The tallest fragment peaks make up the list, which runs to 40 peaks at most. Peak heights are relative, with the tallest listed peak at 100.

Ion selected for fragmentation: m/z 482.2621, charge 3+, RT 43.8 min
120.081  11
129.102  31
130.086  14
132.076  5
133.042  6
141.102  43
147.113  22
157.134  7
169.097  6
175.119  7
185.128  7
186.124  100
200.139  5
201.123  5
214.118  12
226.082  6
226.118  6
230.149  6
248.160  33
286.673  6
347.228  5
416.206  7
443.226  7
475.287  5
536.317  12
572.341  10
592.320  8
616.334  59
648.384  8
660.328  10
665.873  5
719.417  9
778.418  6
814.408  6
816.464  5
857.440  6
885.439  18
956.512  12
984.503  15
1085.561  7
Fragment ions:
ion	m/z
imm(F)	120.08
y1-H2O	129.10
y1-NH3	130.09
imm(C(cam))	133.04
y1	147.11
a2	186.12
y4-NH3²⁺	201.12
b2	214.12
int. PGA	226.12
y2-H2O	230.15
y2	248.16
y6²⁺	286.67
y3	347.23
int. C[+57.0215]VR	416.21
y5	475.29
y10²⁺	536.32
y6	572.34
y11²⁺	616.33
y12²⁺	665.87
y8	816.46
Peptide call: [+57.0215]-GVC[+57.0215]VRPFPGAVTK
Probability correct: 85%
PTMs: carbamidomethylation on the N-terminus and carbamidomethylation on C3; Chemical formula: C64H105N19O17S; Precursor mass error: -0.8 ppm; Backbone bonds with an ion: 9 of 12; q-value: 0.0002; Precursor neutral mass: 1443.764 Da; Order not shown by the fragments: V4-R5, P6-F7, G9-A10

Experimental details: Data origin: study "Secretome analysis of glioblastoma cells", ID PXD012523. Organism: Homo sapiens. Digested with trypsin. Precursors were fragmented using HCD; instrument: Q Exactive.